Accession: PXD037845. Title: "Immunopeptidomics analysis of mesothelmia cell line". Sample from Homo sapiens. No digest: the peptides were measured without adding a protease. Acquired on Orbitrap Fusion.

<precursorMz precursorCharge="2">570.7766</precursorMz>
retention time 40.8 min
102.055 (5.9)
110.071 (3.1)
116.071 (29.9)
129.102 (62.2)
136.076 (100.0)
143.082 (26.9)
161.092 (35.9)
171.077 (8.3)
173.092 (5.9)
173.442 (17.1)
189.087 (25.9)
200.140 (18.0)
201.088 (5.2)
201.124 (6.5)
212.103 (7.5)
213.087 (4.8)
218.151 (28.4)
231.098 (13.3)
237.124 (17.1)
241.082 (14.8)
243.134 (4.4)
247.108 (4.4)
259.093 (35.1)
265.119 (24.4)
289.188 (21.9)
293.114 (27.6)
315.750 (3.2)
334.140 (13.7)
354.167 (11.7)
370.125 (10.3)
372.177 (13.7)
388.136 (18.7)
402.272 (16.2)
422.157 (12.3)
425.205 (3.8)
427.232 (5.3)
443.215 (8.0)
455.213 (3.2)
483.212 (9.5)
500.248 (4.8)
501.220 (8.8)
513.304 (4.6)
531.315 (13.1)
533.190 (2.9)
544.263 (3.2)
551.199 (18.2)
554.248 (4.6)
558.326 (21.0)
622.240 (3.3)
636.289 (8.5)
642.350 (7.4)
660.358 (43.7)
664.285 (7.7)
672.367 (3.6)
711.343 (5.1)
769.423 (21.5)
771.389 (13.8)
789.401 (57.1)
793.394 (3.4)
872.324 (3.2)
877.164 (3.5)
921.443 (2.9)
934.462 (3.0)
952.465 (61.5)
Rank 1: STYEEELAKA
ID confidence: 99%
Mods: none | Formula: C49H77N11O20 | Theoretical neutral mass: 1139.5346 Da | Error: +3.5 ppm | Share of listed intensity explained: 72% | Bond coverage: 7 of 9 | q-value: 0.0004 | Protein match: Epidermal growth factor receptor substrate 15 (EPS15, P42566) | Species: Homo sapiens
Annotation: 102.055 -> imm(E); 136.076 -> imm(Y); 161.092 -> a2; 171.077 -> b2-H2O; 189.087 -> b2; 200.140 -> y2-H2O; 201.124 -> y2-NH3; 218.151 -> y2; 231.098 -> internal EE-CO; 237.124 -> internal TY-CO; 241.082 -> internal EE-H2O; 243.134 -> internal EL; 247.108 -> internal TY-H2O; 259.093 -> internal EE; 265.119 -> internal TY; 289.188 -> y3; 293.114 -> internal YE; 334.140 -> b3-H2O; 354.167 -> internal EEL-H2O; 370.125 -> internal EEE-H2O; 372.177 -> internal EEL; 388.136 -> internal EEE; 402.272 -> y4; 422.157 -> internal YEE; 443.215 -> internal EELA; 501.220 -> internal EEEL; 513.304 -> y5-H2O; 531.315 -> y5; 551.199 -> internal YEEE; 642.350 -> y6-H2O; 660.358 -> y6; 771.389 -> y7-H2O; 789.401 -> y7; 934.462 -> y8-H2O; 952.465 -> y8